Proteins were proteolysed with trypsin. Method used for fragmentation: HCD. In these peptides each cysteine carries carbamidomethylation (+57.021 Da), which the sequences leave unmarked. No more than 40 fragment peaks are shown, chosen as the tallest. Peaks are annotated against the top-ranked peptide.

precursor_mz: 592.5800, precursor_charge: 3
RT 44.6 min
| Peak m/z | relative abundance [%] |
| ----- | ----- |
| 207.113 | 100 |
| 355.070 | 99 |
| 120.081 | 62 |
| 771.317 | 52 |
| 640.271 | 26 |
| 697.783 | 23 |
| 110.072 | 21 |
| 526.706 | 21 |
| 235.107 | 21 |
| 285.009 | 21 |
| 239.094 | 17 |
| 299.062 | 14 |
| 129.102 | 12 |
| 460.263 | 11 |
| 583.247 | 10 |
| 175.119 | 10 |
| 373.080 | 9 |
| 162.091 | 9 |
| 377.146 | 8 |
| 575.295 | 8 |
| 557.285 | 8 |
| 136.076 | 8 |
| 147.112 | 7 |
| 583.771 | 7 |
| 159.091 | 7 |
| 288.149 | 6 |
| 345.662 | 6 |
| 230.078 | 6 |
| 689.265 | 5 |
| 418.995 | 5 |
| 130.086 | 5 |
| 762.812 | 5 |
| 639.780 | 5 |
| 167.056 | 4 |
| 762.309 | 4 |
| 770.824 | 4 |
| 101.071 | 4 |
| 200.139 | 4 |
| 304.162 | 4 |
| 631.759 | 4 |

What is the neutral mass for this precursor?
In daltons, 1774.718, from (m/z − 1.00728) × 3.

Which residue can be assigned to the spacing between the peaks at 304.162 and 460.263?
Difference 156.101, in line with arginine (R) (residue mass 156.101).

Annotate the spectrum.
175.119 y1 | 304.162 y2 | 460.263 y3 | 575.295 y4 | 288.149 y4^2 | 345.662 y5^2 | 526.706 y8^2 | 583.247 y9^2 | 640.271 y10^2 | 697.783 y11^2 | 771.317 y12^2 | 235.107 b2 | 631.759 y10-NH3^2 | 689.265 y11-NH3^2 | 762.309 y12-H2O^2 | 762.812 y12-NH3^2 | 207.113 a2 | 230.078 internal-DN | 377.146 internal-FDN | 120.081 imm. F

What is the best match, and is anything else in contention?
SFFDNISCDDN[Deamidated]RER
Assignment confidence: secure

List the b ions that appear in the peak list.
b2.

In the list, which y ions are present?
y1, y2, y3, y4, y5, y8, y9, y10, y11 and y12.

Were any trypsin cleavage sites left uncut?
1, on the C-terminal side of R12.

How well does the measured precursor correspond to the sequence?
That is an error of -2.0 ppm, since the calculated m/z is 592.5812.